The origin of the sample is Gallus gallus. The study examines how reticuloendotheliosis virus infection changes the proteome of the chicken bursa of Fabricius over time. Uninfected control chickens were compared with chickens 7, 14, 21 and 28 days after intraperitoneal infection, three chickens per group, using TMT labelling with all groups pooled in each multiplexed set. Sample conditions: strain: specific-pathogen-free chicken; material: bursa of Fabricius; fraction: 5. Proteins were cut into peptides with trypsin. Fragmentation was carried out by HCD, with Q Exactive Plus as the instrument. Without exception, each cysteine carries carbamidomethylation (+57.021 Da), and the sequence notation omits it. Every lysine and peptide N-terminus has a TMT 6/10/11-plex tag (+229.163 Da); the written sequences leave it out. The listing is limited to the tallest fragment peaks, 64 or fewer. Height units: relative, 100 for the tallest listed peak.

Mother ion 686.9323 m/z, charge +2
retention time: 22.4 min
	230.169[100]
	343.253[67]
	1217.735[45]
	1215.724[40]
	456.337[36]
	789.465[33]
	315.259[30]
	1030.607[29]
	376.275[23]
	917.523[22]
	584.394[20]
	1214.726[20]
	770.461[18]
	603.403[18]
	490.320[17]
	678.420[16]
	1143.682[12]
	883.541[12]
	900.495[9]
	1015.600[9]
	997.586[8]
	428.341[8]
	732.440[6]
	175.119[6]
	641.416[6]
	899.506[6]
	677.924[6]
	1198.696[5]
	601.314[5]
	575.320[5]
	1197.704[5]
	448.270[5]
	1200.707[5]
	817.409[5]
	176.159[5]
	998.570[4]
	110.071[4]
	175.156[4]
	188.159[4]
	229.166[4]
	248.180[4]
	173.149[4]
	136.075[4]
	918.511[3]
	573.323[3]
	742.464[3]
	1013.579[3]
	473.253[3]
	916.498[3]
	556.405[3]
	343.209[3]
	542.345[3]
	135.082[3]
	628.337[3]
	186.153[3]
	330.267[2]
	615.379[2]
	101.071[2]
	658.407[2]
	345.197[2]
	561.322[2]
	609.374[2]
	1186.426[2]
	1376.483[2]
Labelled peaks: 376.275 -> y1 | 490.320 -> y2 | 603.403 -> y3 | 732.440 -> y4 | 789.465 -> y5 | 917.523 -> y6 | 1030.607 -> y7 | 343.253 -> b1 | 456.337 -> b2 | 584.394 -> b3 | 641.416 -> b4 | 770.461 -> b5 | 883.541 -> b6 | 997.586 -> b7 | 899.506 -> y6-18 | 900.495 -> y6-17 | 1013.579 -> y7-17 | 315.259 -> a1 | 428.341 -> a2 | 556.405 -> a3 | 742.464 -> a5 | 677.924 -> prec-18^2 | 678.420 -> prec-17^2 | 101.071 -> imm. Q | 230.169 -> whole tag
Top hit: LIQGELNK
P(correct): 99%
Modified residues: only the fixed ones
Error: +0.7 ppm
Bonds covered: 7 of 7
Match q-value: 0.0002
Species: Gallus gallus
Measured neutral mass: 1371.850 Da